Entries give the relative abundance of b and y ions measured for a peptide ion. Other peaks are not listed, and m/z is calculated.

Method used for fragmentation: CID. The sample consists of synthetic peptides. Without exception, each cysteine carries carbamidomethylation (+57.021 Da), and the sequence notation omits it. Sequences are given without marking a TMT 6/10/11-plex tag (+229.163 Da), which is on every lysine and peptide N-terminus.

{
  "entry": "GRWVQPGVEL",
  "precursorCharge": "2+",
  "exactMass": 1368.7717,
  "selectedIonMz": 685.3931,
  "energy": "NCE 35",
  "mz": [428.753, 443.293, 477.280, 505.790, 514.287, 555.325, 619.846, 629.372, 642.346, 728.440, 856.499, 1010.573, 1083.595, 1109.642],
  "RelativeIntensity": [15, 3, 4, 29, 26, 42, 100, 62, 2, 9, 45, 5, 1, 7],
  "ion": ["b5(2+)", "b2", "b6(2+)", "b7(2+)", "y5", "b8(2+)", "b9(2+)", "b3", "y6", "b4", "b5", "b7", "y9", "b8"]
}

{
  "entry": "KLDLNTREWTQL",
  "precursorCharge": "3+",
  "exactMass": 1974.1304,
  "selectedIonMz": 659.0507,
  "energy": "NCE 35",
  "mz": [260.160, 294.218, 350.760, 408.273, 464.815, 467.243, 521.837, 524.265, 547.287, 572.361, 580.807, 587.428, 638.320, 650.411, 700.512, 714.932, 807.972, 815.539, 832.431, 858.496, 922.525, 933.479, 1047.522, 1143.714, 1160.606, 1275.633],
  "RelativeIntensity": [2, 5, 6, 100, 6, 6, 11, 3, 2, 17, 3, 5, 17, 3, 2, 12, 15, 6, 5, 17, 20, 3, 6, 3, 28, 3],
  "ion": ["y2", "b1(2+)", "b2(2+)", "b3(2+)", "b4(2+)", "y7(2+)", "b5(2+)", "y8(2+)", "y4", "b6(2+)", "y9(2+)", "b1", "y10(2+)", "b7(2+)", "b2", "b8(2+)", "b9(2+)", "b3", "y6", "b10(2+)", "b11(2+)", "y7", "y8", "b6", "y9", "y10"]
}

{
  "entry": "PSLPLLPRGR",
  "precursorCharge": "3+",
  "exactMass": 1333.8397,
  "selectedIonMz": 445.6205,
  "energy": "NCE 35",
  "mz": [175.119, 232.140, 243.151, 299.693, 327.223, 356.235, 388.242, 404.761, 414.255, 461.303, 485.294, 504.819, 527.339, 552.361, 580.871, 598.378, 624.392, 711.462, 737.476, 808.515, 850.560, 1008.631],
  "RelativeIntensity": [9, 7, 15, 11, 3, 2, 3, 41, 20, 8, 62, 5, 100, 5, 25, 10, 3, 5, 67, 21, 8, 1],
  "ion": ["y1", "y2", "y4(2+)", "y5(2+)", "b1", "y6(2+)", "y3", "y7(2+)", "b2", "y8(2+)", "y4", "y9(2+)", "b3", "b8(2+)", "b9(2+)", "y5", "b4", "y6", "b5", "y7", "b6", "y9"]
}

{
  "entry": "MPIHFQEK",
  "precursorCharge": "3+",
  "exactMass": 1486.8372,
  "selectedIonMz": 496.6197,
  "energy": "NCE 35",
  "mz": [317.192, 354.707, 361.211, 376.276, 390.726, 428.241, 458.263, 459.256, 505.318, 556.792, 564.324, 571.348, 633.377, 708.406, 780.445, 855.475],
  "RelativeIntensity": [1, 100, 7, 25, 10, 31, 3, 17, 44, 16, 5, 79, 55, 36, 37, 3],
  "ion": ["y3(2+)", "b4(2+)", "b1", "y1", "y4(2+)", "b5(2+)", "b2", "y5(2+)", "y2", "b7(2+)", "y7(2+)", "b3", "y3", "b4", "y4", "b5"]
}

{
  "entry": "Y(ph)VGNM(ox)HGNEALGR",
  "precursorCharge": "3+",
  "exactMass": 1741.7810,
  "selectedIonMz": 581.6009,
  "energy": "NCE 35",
  "mz": [175.119, 232.140, 345.224, 416.262, 427.217, 473.200, 500.735, 514.217, 542.728, 545.304, 557.757, 572.268, 599.749, 629.290, 635.802, 659.347, 664.271, 699.789, 716.369, 743.333, 756.331, 784.842, 853.427, 890.368],
  "RelativeIntensity": [2, 6, 6, 25, 48, 10, 45, 16, 14, 21, 5, 12, 12, 8, 4, 28, 22, 14, 100, 36, 13, 6, 19, 19],
  "ion": ["y1", "y2", "y3", "y4", "y8(2+)", "b1", "y9(2+)", "b6(2+)", "b7(2+)", "y5", "y10(2+)", "b2", "b8(2+)", "b3", "y12(2+)", "y6", "b9(2+)", "b10(2+)", "y7", "b4", "b11(2+)", "b12(2+)", "y8", "b5"]
}